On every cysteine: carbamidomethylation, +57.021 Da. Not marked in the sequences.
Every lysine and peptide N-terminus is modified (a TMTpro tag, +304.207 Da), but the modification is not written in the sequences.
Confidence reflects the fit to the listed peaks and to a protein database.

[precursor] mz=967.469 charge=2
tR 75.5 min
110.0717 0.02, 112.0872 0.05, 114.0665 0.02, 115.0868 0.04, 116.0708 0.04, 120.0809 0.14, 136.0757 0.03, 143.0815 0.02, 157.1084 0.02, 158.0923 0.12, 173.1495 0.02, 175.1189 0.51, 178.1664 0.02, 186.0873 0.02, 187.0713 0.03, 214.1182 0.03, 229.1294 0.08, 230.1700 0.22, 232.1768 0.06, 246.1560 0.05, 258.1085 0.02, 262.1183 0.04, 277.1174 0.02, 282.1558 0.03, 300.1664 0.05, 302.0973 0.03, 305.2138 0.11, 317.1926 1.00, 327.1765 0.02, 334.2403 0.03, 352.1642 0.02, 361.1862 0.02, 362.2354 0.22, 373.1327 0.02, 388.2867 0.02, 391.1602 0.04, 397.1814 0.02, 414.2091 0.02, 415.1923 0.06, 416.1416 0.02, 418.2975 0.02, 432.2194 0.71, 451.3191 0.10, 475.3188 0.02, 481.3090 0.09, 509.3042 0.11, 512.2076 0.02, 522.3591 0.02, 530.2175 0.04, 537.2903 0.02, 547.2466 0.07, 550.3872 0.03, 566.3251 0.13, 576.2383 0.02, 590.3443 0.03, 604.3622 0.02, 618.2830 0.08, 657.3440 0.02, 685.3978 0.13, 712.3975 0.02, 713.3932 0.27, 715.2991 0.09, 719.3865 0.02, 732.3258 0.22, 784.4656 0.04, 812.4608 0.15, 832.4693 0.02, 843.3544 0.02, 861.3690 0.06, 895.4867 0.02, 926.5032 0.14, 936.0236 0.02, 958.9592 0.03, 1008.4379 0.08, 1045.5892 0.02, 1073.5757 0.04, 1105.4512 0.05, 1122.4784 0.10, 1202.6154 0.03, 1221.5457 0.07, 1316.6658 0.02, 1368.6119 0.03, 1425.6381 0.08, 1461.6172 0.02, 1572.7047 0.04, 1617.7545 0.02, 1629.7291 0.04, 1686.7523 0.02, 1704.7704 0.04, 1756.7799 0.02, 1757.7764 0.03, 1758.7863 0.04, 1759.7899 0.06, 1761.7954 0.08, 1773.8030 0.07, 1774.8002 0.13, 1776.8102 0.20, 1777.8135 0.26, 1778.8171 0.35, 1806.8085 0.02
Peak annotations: [(175.1189, "y1 +R"), (246.1560, "y2 +A"), (317.1926, "y3 +A"), (432.2194, "y4 +D"), (547.2466, "y5 +D"), (618.2830, "y6 +A"), (732.3258, "y7 +N"), (861.3690, "y8 +E"), (1008.4379, "y9 +F"), (1122.4784, "y10 +N"), (1221.5457, "y11 +V"), (1368.6119, "y12 +F"), (1425.6381, "y13 +G"), (1572.7047, "y14 +F"), (362.2354, "b1 +G"), (509.3042, "b2 +F"), (566.3251, "b3 +G"), (713.3932, "b4 +F"), (812.4608, "b5 +V"), (926.5032, "b6 +N"), (1073.5757, "b7 +F"), (1202.6154, "b8 +E"), (1316.6658, "b9 +N"), (1617.7545, "b12 +ADD"), (157.1084, "y1-18"), (158.0923, "y1-17"), (229.1294, "y2-17"), (300.1664, "y3-17"), (414.2091, "y4-18"), (415.1923, "y4-17"), (530.2175, "y5-17"), (715.2991, "y7-17"), (843.3544, "y8-18"), (1105.4512, "y10-17"), (334.2403, "a1"), (481.3090, "a2"), (685.3978, "a4"), (784.4656, "a5"), (958.9592, "precursor-17^2+"), (115.0868, "int(AA-28)"), (143.0815, "int(AA)"), (186.0873, "int(NA)"), (187.0713, "int(AD)"), (214.1182, "int(VN)"), (258.1085, "int(DAA)"), (262.1183, "int(NF)"), (277.1174, "int(FE)"), (302.0973, "int(ADD)"), (352.1642, "int(FGF)"), (361.1862, "int(FVN)"), (373.1327, "int(ADDA)"), (391.1602, "int(NFE)"), (416.1416, "int(NADD)"), (112.0872, "imm(R-17)"), (120.0809, "imm(F)"), (305.2138, "tag ion")]
Call: GFGFVNFENADDAAR - firm, 99%
Formula: C80[13C]7H125N21[15N]2O27; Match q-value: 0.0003; From protein: Polyadenylate-binding protein 2 (PAB2, P42731)

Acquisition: The sample is from Arabidopsis thaliana. Sample details: material: seedlings; medium: MS solid medium. Proteins were subjected to digestion with trypsin. Peptides were fragmented with HCD and the spectra were recorded on Q Exactive HF.